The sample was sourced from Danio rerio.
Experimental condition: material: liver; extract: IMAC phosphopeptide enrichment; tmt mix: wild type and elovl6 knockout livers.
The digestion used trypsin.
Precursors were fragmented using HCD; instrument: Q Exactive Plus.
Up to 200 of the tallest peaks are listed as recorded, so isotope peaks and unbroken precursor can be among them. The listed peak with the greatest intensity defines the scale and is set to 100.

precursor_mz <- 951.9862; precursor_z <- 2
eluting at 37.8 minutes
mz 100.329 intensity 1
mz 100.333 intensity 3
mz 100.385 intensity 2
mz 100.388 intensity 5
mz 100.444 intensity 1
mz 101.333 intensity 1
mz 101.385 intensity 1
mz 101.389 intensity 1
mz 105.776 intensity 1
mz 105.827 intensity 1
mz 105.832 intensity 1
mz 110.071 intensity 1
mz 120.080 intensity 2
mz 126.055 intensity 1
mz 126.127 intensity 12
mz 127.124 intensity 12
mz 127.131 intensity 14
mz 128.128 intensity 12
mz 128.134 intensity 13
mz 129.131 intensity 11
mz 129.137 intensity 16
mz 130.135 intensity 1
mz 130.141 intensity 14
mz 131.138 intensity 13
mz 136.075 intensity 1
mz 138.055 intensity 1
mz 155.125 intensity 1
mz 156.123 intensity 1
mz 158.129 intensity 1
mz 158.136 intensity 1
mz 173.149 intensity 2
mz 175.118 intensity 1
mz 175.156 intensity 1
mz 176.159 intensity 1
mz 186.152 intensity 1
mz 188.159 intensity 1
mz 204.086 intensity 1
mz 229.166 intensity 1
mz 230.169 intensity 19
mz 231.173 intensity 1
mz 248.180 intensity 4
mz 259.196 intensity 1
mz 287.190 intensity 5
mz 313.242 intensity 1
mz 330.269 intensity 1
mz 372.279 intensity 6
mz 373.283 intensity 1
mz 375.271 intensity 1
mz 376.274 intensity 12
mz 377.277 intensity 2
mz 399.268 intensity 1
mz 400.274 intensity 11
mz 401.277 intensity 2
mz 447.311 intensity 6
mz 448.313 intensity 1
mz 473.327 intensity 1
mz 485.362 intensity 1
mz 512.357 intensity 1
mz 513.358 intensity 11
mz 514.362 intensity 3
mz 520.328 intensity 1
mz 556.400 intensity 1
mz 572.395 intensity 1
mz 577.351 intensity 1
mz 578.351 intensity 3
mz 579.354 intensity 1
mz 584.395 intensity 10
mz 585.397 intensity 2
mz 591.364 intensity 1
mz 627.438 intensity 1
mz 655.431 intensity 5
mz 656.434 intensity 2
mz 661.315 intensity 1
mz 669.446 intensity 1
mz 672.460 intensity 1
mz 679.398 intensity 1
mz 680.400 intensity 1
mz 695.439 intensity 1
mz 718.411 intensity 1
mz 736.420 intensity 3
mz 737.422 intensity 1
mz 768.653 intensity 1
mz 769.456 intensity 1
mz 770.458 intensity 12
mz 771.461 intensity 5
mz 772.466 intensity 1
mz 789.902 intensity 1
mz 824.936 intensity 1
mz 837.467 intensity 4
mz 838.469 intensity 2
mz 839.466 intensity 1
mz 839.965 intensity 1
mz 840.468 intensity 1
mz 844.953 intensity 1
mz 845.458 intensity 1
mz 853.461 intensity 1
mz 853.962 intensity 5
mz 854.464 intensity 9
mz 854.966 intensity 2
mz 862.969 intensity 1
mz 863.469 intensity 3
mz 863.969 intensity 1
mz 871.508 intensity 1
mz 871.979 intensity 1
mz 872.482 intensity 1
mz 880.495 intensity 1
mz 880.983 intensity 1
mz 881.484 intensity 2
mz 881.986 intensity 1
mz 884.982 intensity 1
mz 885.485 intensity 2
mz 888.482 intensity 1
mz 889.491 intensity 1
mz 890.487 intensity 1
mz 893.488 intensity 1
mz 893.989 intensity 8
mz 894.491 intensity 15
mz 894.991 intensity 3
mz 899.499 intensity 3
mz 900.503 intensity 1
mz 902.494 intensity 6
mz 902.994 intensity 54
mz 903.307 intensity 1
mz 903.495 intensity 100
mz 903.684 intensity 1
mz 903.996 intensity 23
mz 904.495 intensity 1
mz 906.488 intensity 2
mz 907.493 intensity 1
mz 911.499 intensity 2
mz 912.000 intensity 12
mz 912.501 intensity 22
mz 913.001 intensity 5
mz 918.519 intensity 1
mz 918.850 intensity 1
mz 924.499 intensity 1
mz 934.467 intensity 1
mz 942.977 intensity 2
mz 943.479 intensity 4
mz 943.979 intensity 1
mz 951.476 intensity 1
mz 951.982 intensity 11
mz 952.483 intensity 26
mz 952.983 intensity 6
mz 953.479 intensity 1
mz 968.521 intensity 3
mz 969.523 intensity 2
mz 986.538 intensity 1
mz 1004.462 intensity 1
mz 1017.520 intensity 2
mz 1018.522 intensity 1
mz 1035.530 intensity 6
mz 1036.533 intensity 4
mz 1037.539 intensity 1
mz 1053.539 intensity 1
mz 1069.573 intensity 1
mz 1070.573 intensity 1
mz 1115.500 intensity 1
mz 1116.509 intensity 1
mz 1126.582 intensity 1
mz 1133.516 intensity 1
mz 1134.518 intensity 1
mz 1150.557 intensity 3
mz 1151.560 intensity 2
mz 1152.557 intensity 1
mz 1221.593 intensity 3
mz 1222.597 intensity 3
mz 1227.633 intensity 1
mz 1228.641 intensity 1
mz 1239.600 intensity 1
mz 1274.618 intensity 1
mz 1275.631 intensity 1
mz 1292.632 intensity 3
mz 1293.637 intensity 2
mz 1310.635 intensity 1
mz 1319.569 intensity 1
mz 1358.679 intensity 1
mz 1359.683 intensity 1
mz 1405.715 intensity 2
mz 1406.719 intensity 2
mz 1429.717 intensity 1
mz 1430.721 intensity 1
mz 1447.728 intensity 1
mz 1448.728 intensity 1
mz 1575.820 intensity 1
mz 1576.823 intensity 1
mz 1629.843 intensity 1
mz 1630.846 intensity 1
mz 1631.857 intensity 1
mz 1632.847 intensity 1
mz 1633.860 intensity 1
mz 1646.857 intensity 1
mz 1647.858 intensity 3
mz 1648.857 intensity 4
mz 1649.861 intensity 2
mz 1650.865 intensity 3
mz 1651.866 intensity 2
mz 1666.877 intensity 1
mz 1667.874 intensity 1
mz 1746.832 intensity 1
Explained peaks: tag reporter (126.127) | tag reporter (127.124) | tag reporter (127.131) | tag reporter (128.128) | tag reporter (128.134) | tag reporter (129.131) | tag reporter (129.137) | tag reporter (130.135) | tag reporter (130.141) | tag reporter (131.138) | cleaved tag (230.169) | cleaved tag isotope (231.173) | a1 (259.196) | b1 (287.190) | a2 (372.279) | a2 isotope (373.283) | y1 (376.274) | y1 isotope (377.277) | b2 (400.274) | b2 isotope (401.277) | y2 (447.311) | y2 isotope (448.313) | a3 (485.362) | b3 (513.358) | b3 isotope (514.362) | a4 (556.400) | y3 (578.351) | y3 isotope (579.354) | b4 (584.395) | b4 isotope (585.397) | a5 (627.438) | b5 (655.431) | b5 isotope (656.434) | y4 (679.398) | y4 isotope (680.400) | y5-H2O (718.411) | y5 (736.420) | y5 isotope (737.422) | b6 (770.458) | b6 isotope (771.461) | b6 2nd isotope (772.466) | y6 (837.467) | y6 isotope (838.469) | y6 2nd isotope (839.466) | a7 (871.508) | b7-H2O (881.484) | b7 (899.499) | b7 isotope (900.503) | precursor-H3PO4 2+ (902.994) | precursor-H3PO4 2+ isotope (903.495) | precursor-H3PO4 2+ 2nd isotope (903.996) | precursor-H3PO4 2+ 3rd isotope (904.495) | y7-H3PO4 (906.488) | y7-H3PO4 isotope (907.493) | precursor-H2O 2+ (942.977) | precursor-H2O 2+ isotope (943.479) | precursor-H2O 2+ 2nd isotope (943.979) | precursor 2+ (951.982) | b8-H3PO4 (968.521) | b8-H3PO4 isotope (969.523) | y7 (1004.462) | y8-H3PO4 (1035.530) | y8-H3PO4 isotope (1036.533) | y8-H3PO4 2nd isotope (1037.539) | b9-H3PO4 (1069.573) | b9-H3PO4 isotope (1070.573) | y8-H2O (1115.500) | y8-H2O isotope (1116.509) | b10-H3PO4 (1126.582) | y8 (1133.516) | y8 isotope (1134.518) | y9-H3PO4 (1150.557) | y9-H3PO4 isotope (1151.560) | y9-H3PO4 2nd isotope (1152.557) | y10-H3PO4 (1221.593) | y10-H3PO4 isotope (1222.597) | b11-H3PO4 (1227.633) | b11-H3PO4 isotope (1228.641) | y11-H3PO4 (1292.632) | y11-H3PO4 isotope (1293.637) | y10 (1319.569) | b12-H3PO4 (1358.679) | b12-H3PO4 isotope (1359.683) | y12-H3PO4 (1405.715) | y12-H3PO4 isotope (1406.719) | b13-H3PO4 (1429.717) | b13-H3PO4 isotope (1430.721)
Peptide matches: {"[TMT6plex]-GILAADES[Phospho]TGTMAK[TMT6plex]": "confident"}
Mods: a TMT 6/10/11-plex tag on the N-terminus, phosphorylation on S8 and a TMT 6/10/11-plex tag on K14; Molecular formula: C72[13C]8H138N17[15N]2O29PS; Error: +0.2 ppm; Matched intensity: 70%; Backbone bonds with an ion: 13 of 13; From protein: Fructose-bisphosphate aldolase B (aldob, Q8JH71); Position in protein: 29-42; Species: Danio rerio; Precursor neutral mass: 1901.958 Da; Order taken from the database: none